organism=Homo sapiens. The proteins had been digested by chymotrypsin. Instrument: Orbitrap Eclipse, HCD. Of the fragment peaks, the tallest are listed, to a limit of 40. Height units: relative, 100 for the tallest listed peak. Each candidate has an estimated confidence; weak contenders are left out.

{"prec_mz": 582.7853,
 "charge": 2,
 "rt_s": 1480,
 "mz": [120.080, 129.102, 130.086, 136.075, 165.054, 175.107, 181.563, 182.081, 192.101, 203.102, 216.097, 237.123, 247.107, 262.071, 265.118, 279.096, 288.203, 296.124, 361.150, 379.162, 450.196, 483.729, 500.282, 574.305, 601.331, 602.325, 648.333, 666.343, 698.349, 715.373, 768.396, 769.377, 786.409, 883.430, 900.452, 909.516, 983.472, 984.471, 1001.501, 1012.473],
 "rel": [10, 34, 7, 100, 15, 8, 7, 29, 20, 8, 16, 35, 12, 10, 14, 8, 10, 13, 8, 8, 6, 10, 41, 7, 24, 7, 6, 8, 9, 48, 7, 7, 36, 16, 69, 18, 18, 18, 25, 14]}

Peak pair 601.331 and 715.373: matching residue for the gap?
That is a gap of 114.042, so it matches asparagine (N) (residue mass 114.043).

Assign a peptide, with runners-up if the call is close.
YTNANTPDRL
Conf.: 0.99
Not ruled out: none

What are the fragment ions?
imm. Y = 136.075, TN internal = 216.097, a2 = 237.123, b2-H2O = 247.107, b2 = 265.118, y2 = 288.203, b3-H2O = 361.150, b3 = 379.162, b4 = 450.196, y4 = 500.282, y5 = 601.331, y6-NH3 = 698.349, y6 = 715.373, y7-H2O = 768.396, y7-NH3 = 769.377, y7 = 786.409, y8-NH3 = 883.430, y8 = 900.452, y9-NH3 = 984.471, y9 = 1001.501

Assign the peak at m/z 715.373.
The signal at m/z 715.373 is annotated y6: the last 6 residues (NTPDRL), charge 1+.

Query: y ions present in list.
y2, y4, y5, y6, y7, y8 and y9.